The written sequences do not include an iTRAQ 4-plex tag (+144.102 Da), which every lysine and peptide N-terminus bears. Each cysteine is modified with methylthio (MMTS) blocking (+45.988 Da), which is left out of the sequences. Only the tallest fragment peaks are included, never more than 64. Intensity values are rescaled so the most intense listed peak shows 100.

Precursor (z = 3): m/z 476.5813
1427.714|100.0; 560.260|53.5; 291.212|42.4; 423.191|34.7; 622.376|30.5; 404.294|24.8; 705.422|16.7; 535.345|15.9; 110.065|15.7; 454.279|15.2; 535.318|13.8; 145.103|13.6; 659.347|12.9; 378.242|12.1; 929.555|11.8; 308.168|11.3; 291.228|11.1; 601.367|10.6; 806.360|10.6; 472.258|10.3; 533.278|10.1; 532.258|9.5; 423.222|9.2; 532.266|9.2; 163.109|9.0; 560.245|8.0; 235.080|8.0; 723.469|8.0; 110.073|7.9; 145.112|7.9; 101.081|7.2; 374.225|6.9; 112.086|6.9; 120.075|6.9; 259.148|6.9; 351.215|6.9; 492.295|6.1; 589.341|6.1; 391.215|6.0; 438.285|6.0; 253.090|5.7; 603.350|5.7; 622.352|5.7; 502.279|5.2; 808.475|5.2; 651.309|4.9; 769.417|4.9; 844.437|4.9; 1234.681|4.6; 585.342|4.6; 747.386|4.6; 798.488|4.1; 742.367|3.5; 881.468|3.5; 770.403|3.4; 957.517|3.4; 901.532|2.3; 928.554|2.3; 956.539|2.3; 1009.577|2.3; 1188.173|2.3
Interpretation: YDHVM[Oxidation]SMIK
Match confidence: 99%
Mods: oxidation on M5
Precursor mass error: +2.0 ppm
Intensity explained: 35%
Residues whose order the peaks leave open: none
Ions assigned: y1 at 291.212; y2 at 404.294; y3 at 535.345; y4 at 622.376; y5 at 769.417; b1 at 308.168; b2 at 423.191; b3 at 560.260; b5 at 806.360; b5-CH4SO at 742.367; a3 at 532.266; Imm-H at 110.073

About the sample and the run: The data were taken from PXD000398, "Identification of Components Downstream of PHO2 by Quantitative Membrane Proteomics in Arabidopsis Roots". The sample was obtained from Arabidopsis thaliana. Experimental condition: material: root; fraction: SCX fraction 48. The peptides result from digestion with trypsin. For these measurements the instrument was TripleTOF 5600.